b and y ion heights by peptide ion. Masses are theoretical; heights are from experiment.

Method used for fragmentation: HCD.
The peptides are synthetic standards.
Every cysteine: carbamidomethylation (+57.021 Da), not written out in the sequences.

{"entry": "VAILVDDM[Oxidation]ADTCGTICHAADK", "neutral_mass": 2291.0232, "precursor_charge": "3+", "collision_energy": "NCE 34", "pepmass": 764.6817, "mass_to_charge": [147.113, 171.113, 262.140, 271.140, 284.197, 333.177, 397.281, 404.214, 541.273, 674.785, 701.304, 841.334, 898.848, 944.476, 972.457, 1348.562], "rel": [31, 100, 23, 6, 97, 33, 22, 41, 27, 4, 27, 9, 12, 5, 15, 35], "label": ["y_1", "b_2", "y_2", "y_5²⁺", "b_3", "y_3", "b_4", "y_4", "y_5", "y_12²⁺", "y_6", "y_15²⁺", "y_16²⁺", "b_9", "y_9", "y_12"]}

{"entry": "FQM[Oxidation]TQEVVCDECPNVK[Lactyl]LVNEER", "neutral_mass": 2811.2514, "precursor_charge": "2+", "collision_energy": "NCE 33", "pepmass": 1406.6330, "mass_to_charge": [175.119, 276.134, 304.162, 423.170, 433.204, 524.217, 547.247, 646.315, 652.276, 759.400, 781.319, 880.387, 959.516, 979.455, 1058.584, 1172.627, 1269.680], "rel": [30, 49, 34, 26, 18, 11, 87, 65, 11, 79, 25, 15, 94, 10, 15, 9, 100], "label": ["y_1", "b_2", "y_2", "b_3", "y_3", "b_4", "y_4", "y_5", "b_5", "y_6", "b_6", "b_7", "y_7", "b_8", "y_8", "y_9", "y_10"]}

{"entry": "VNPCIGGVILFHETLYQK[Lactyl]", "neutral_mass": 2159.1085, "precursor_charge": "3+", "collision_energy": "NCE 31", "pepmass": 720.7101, "mass_to_charge": [110.071, 214.119, 495.748, 510.256, 569.282, 623.340, 641.308, 682.366, 788.922, 853.430, 990.489, 1137.557, 1250.642, 1363.726, 1519.816, 1576.837], "rel": [34, 100, 35, 8, 3, 9, 3, 7, 95, 13, 37, 30, 16, 16, 11, 30], "label": ["y_1²⁺", "b_2", "y_7²⁺", "y_3", "y_8²⁺", "y_4", "b_6", "y_10²⁺", "y_13²⁺", "y_6", "y_7", "y_8", "y_9", "y_10", "y_12", "y_13"]}

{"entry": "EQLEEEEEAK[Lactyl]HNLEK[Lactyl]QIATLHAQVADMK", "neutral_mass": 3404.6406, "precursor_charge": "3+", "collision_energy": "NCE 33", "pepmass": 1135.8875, "mass_to_charge": [147.113, 258.108, 278.153, 762.381, 899.440, 1113.572, 1184.609], "rel": [78, 100, 54, 59, 48, 65, 73], "label": ["y_1", "b_2", "y_2", "y_7", "y_8", "y_10", "y_11"]}

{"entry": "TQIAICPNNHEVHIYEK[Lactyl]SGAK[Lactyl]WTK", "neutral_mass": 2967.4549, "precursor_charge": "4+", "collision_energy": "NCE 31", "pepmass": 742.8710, "mass_to_charge": [147.113, 230.114, 248.160, 343.198, 353.200, 414.235, 434.240, 525.285, 527.319, 543.272, 564.298, 634.356, 639.798, 671.338, 705.393, 736.357, 761.378, 762.414, 845.944, 849.446, 910.465, 1036.016, 1049.563, 1093.037, 1141.564, 1178.605, 1278.590, 1341.668, 1370.182, 1434.211, 1454.753, 1591.812, 1690.880], "rel": [15, 100, 9, 17, 3, 4, 10, 1, 1, 1, 1, 5, 4, 5, 1, 2, 6, 11, 4, 21, 1, 1, 11, 3, 48, 9, 4, 18, 18, 2, 3, 3, 1], "label": ["y_1", "b_2", "y_2", "b_3", "y_5²⁺", "b_4", "y_3", "y_8²⁺", "b_5", "b_14³⁺", "y_13³⁺", "y_4", "b_11²⁺", "y_10²⁺", "y_5", "b_18³⁺", "y_18³⁺", "y_6", "y_13²⁺", "y_7", "y_14²⁺", "y_16²⁺", "y_8", "y_17²⁺", "y_18²⁺", "y_9", "b_11", "y_10", "y_22²⁺", "y_23²⁺", "y_11", "y_12", "y_13"]}

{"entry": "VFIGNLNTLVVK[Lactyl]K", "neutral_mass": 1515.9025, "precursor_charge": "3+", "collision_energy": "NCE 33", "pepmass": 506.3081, "mass_to_charge": [147.113, 247.144, 347.229, 446.297, 531.293, 545.366, 644.377, 658.450, 759.497, 873.540], "rel": [35, 51, 70, 66, 9, 100, 12, 29, 23, 8], "label": ["y_1", "b_2", "y_2", "y_3", "b_5", "y_4", "b_6", "y_5", "y_6", "y_7"]}

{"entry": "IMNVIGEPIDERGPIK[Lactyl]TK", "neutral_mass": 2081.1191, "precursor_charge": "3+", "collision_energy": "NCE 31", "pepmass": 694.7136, "mass_to_charge": [147.113, 245.132, 248.160, 359.175, 448.277, 458.243, 500.793, 628.349, 663.375, 684.353, 727.896, 756.407, 812.949, 854.444, 862.483, 871.536, 919.505, 967.528, 985.025, 1000.579, 1115.605, 1325.742, 1367.699, 1624.891], "rel": [82, 44, 15, 88, 21, 37, 5, 1, 79, 18, 23, 69, 100, 12, 27, 8, 53, 1, 2, 16, 9, 24, 3, 1], "label": ["y_1", "b_2", "y_2", "b_3", "y_3", "b_4", "y_8²⁺", "b_6", "y_11²⁺", "b_12²⁺", "y_12²⁺", "y_13²⁺", "y_14²⁺", "b_8", "y_15²⁺", "y_7", "y_16²⁺", "b_9", "y_17²⁺", "y_8", "y_9", "y_11", "b_12", "y_14"]}